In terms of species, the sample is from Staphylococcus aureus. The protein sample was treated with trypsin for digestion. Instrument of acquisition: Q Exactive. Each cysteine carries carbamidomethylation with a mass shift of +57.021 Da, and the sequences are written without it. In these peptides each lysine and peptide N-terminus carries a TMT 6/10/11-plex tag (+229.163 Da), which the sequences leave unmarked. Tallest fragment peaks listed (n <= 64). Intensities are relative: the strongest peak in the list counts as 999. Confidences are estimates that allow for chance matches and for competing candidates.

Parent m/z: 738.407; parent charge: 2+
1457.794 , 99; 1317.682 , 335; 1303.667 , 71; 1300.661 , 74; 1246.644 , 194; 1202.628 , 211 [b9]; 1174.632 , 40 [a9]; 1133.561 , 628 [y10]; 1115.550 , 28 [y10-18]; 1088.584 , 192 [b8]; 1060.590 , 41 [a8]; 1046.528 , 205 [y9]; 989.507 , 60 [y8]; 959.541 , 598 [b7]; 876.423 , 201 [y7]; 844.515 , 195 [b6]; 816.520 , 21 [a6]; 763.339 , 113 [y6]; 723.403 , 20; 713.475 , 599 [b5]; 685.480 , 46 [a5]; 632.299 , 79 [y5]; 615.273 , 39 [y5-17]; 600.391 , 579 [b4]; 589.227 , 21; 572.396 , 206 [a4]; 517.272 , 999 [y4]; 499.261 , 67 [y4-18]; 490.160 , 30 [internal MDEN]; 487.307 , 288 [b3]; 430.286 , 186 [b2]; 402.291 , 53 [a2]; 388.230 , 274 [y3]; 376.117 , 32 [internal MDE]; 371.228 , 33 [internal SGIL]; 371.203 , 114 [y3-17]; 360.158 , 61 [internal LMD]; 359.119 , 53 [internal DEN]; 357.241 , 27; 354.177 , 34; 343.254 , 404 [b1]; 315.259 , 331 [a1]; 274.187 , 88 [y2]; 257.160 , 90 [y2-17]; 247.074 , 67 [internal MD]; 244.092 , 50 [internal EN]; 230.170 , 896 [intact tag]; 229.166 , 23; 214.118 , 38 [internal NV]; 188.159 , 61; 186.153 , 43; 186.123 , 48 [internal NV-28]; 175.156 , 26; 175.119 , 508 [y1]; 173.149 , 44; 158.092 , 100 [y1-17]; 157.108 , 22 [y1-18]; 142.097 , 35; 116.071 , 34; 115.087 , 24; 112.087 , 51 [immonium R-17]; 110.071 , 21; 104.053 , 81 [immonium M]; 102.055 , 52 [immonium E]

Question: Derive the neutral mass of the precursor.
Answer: Using (m/z − 1.00728) × 2, the mass is 1474.799 Da.

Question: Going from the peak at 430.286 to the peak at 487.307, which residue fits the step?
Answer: The step is 57.021; glycine (G) has residue mass 57.021 and matches it.

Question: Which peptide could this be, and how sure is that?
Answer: LSGILMDENVR (0.99)

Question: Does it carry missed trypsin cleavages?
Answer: Zero.

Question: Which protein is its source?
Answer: PTS system fructose-specific EIIABC component (fruA_1, A0A6N2ZFK6), residues 120 to 130 (not unique: other genes encoding it, 9).

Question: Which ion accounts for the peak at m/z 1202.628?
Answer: m/z 1202.628 corresponds to b9, i.e. the first 9 residues (LSGILMDEN), charge 1+.

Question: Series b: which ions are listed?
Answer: b1, b2, b3, b4, b5, b6, b7, b8 and b9.